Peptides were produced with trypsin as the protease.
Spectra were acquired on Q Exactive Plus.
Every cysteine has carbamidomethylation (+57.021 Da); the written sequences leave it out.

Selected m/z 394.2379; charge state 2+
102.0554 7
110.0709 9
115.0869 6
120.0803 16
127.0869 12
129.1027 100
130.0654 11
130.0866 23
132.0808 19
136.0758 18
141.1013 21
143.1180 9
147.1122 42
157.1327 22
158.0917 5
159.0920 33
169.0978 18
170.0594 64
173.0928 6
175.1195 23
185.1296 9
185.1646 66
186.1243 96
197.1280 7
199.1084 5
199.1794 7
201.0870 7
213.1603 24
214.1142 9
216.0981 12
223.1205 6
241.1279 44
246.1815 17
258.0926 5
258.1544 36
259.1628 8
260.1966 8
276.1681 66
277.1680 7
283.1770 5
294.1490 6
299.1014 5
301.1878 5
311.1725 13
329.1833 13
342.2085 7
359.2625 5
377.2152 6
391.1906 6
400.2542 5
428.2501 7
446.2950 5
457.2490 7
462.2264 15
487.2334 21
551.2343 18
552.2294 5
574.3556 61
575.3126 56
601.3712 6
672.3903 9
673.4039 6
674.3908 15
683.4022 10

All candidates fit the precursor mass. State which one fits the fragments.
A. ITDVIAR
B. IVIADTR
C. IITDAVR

(B)
The counts of b and y ions that match are 2 for A, 7 for B and 2 for C.

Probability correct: 98%
Peak labels: 175.12 (y(1)), 276.17 (y(2)), 391.19 (y(3)), 462.23 (y(4)), 575.31 (y(5)), 674.39 (y(6)), 213.16 (b(2)), 158.09 (y(1)-NH3), 258.15 (y(2)-H2O), 329.18 (y(6)-NH3++), 185.16 (a(2))